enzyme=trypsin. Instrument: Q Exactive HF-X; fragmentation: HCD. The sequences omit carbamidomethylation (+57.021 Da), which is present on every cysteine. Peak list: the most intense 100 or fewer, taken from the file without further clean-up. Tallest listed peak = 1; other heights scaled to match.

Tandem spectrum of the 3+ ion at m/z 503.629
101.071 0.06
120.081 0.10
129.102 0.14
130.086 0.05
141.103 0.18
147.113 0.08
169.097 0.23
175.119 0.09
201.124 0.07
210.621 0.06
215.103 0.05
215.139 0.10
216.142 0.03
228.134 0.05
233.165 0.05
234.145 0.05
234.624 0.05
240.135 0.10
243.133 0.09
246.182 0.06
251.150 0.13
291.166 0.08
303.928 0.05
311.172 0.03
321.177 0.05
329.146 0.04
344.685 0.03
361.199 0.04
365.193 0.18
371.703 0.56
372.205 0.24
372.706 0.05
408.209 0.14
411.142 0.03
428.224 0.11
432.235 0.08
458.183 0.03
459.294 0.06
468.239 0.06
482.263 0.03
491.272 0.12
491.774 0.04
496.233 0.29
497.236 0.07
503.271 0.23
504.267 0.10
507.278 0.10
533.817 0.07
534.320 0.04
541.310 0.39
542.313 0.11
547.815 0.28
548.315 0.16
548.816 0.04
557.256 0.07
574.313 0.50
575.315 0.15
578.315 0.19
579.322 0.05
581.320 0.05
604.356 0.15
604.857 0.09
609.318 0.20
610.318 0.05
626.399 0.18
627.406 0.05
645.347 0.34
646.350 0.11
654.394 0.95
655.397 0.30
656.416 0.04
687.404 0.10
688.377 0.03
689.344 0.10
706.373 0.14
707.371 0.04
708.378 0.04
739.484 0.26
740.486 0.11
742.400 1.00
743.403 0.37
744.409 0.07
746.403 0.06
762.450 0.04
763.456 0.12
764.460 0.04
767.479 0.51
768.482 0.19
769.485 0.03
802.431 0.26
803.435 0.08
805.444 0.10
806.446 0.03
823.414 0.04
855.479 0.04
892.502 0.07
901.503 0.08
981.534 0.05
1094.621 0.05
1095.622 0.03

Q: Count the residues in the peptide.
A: 14 residues in total.

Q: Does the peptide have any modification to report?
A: None.

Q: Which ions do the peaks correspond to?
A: 175.119 y1, 361.199 y2, 432.235 y3, 574.313 y5, 645.347 y6, 742.400 y7, 371.703 y7(2+), 855.479 y8, 428.224 b4, 541.310 b5, 654.394 b6, 767.479 b7, 626.399 a6, 739.484 a7, 141.103 int PA-28, 169.097 int PA, 215.139 int EL-28, 240.135 int PAA, 243.133 int EL, 311.172 int PAAA, 216.142 int EL-28 isotope, 372.205 y7(2+) isotope, 372.706 y7(2+) 2nd isotope, 542.313 b5 isotope, 575.315 y5 isotope, 627.406 a6 isotope, 646.350 y6 isotope, 655.397 b6 isotope, 740.486 a7 isotope, 743.403 y7 isotope, 744.409 y7 2nd isotope, 768.482 b7 isotope, 769.485 b7 2nd isotope

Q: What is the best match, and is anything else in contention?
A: RAAELLLPAAAAWR
P(correct): 99%
Close rivals: none
Another precursor seems to contribute: LHNMIVDLDNVVK/3 at m/z 503.94, with 147.113 y1, 246.182 y2, 251.150 b2, 365.193 b3, 459.294 y4, 496.233 b4, 609.318 b5, 687.404 y6, 802.431 y7, 823.414 b7, 901.503 y8